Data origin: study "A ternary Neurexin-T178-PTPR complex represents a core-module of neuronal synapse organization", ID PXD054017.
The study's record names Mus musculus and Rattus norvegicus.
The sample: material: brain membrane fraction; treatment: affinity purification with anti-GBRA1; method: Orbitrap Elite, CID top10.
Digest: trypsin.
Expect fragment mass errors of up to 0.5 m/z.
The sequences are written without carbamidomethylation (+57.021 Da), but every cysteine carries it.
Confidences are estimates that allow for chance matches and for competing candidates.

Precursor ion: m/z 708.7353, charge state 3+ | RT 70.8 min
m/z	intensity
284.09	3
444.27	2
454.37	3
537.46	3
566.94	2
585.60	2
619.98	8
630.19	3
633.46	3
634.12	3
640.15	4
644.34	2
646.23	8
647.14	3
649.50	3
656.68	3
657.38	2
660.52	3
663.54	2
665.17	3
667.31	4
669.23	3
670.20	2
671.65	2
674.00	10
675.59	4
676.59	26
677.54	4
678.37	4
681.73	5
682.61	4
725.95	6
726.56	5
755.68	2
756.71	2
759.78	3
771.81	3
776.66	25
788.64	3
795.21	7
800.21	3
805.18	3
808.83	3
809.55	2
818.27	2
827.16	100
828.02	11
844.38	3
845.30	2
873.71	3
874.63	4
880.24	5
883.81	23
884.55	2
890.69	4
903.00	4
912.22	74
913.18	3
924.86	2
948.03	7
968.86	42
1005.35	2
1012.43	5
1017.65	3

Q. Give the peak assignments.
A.
y11²⁺: 619.98
y18³⁺ or a7: 646.23
y12²⁺: 676.59
y14²⁺: 776.66
y7: 788.64
y15²⁺: 827.16
y16²⁺: 883.81
y17²⁺: 912.22
y18²⁺: 968.86

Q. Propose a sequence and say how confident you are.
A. TSLGITTVLTM[Oxidation]TTLSTIARK 99%